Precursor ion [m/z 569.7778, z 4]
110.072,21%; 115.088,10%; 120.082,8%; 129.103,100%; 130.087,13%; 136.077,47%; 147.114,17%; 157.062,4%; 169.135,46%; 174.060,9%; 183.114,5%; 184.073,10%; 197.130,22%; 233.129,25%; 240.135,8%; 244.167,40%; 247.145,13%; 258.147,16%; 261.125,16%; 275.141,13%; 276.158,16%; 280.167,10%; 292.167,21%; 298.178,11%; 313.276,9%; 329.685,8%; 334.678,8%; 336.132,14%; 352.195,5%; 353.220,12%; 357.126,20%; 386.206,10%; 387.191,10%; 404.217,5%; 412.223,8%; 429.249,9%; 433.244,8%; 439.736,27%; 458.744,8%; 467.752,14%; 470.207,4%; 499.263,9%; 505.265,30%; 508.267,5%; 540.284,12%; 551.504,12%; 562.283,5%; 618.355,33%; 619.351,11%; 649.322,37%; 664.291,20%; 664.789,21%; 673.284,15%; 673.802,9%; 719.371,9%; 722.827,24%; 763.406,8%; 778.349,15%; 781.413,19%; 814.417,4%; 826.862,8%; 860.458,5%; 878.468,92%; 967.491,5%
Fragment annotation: {"147.11": "y1", "276.16": "y2", "404.22": "y3", "505.27": "y4", "618.36": "y5", "781.41": "y6", "878.47": "y7", "439.74": "y7 2+", "508.27": "y8 2+", "129.10": "y1-H2O", "130.09": "y1-NH3", "258.15": "y2-H2O", "386.21": "y3-H2O", "387.19": "y3-NH3", "763.41": "y6-H2O", "860.46": "y7-H2O", "499.26": "y8-H2O 2+", "280.17": "int. PVT-H2O", "298.18": "int. PVT", "412.22": "int. PVTN", "540.28": "int. PVTNQ", "110.07": "H immonium", "136.08": "Y immonium"}
Top candidate: (ac)-YKPVTNQVEC(cam)HPYLTQEK (fairly confident)
Calculated monoisotopic mass: 2275.0943 Da
Mass error: -5.4 ppm
Share of listed intensity explained: 48%
Precursor neutral mass: 2275.082 Da

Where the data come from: Species of origin: Homo sapiens. The peptides come from proteins digested with trypsin. The fragments were produced by HCD.